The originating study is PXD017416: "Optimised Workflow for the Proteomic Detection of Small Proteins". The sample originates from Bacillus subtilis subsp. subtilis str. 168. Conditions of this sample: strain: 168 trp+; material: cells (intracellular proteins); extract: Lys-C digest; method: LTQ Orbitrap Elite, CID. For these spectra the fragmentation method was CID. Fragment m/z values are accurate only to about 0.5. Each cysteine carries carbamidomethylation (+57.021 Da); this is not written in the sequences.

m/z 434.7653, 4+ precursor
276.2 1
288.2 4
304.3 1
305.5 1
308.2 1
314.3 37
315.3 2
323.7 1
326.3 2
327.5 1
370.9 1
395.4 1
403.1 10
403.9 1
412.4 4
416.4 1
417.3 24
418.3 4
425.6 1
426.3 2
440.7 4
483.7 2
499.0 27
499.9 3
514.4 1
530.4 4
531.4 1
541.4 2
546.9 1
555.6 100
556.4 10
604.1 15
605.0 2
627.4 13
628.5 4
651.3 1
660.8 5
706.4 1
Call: KVDELGRVVIPIELR (0.90)
Modifications: none
Theoretical neutral mass: 1735.0356 Da
Precursor error: -2.0 ppm
Share of listed intensity explained: 82%
Bonds covered: 5 of 14
Protein: Transition state regulatory protein AbrB (abrB, P08874)
Location: 11-25
Neutral mass: 1735.032 Da
Residues whose order the peaks leave open: K1-V9, L14-R15
Ions assigned:
276.2 1 unassigned
288.2 4 y2
304.3 1 unassigned
305.5 1 unassigned
308.2 1 unassigned
314.3 37 y5^2
315.3 2 unassigned
323.7 1 unassigned
326.3 2 unassigned
327.5 1 unassigned
370.9 1 unassigned
395.4 1 unassigned
403.1 10 b11^3
403.9 1 unassigned
412.4 4 unassigned
416.4 1 unassigned
417.3 24 y3
418.3 4 y3+i
425.6 1 unassigned
426.3 2 unassigned
440.7 4 unassigned
483.7 2 unassigned
499.0 27 b9^2
499.9 3 unassigned
514.4 1 unassigned
530.4 4 y4
531.4 1 y4+i
541.4 2 unassigned
546.9 1 unassigned
555.6 100 b10^2
556.4 10 unassigned
604.1 15 b11^2
605.0 2 unassigned
627.4 13 y5
628.5 4 y5+i
651.3 1 unassigned
660.8 5 unassigned
706.4 1 unassigned